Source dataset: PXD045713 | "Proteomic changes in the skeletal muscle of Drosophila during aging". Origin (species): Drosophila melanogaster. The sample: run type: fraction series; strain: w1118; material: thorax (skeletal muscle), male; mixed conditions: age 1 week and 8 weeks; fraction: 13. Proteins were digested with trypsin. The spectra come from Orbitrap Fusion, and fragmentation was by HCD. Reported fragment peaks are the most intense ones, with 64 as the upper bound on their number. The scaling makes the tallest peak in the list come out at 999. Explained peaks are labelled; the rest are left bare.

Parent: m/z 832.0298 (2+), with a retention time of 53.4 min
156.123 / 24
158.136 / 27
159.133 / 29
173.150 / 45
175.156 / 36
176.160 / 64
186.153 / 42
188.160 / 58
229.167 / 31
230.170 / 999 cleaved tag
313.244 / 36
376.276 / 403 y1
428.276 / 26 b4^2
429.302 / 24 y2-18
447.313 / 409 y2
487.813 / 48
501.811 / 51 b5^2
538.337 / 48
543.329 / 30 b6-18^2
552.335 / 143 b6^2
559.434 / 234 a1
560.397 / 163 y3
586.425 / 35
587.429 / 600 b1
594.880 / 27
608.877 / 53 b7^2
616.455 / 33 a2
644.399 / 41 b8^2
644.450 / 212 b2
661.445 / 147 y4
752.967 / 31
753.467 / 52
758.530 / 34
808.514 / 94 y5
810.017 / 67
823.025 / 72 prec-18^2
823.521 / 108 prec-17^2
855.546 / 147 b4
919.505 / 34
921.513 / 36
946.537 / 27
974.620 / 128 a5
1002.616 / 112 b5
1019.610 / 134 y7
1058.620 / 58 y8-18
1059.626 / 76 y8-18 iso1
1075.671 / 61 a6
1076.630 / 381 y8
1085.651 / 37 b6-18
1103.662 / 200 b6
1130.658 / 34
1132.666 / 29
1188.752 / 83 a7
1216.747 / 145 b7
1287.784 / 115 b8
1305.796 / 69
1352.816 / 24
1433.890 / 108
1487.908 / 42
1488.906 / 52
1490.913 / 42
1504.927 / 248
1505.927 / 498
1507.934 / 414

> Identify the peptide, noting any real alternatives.
[+229.1629]-K[+229.1629]GPNFTIAK[+229.1629] [99%]

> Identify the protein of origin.
Troponin T, skeletal muscle (up, P19351), residues 142 to 150 (other genes whose proteins hold it: 1).

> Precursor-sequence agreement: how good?
The expected m/z is 832.0291, making the error +0.8 ppm.

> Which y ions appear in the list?
y1, y2, y3, y4, y5, y7 and y8.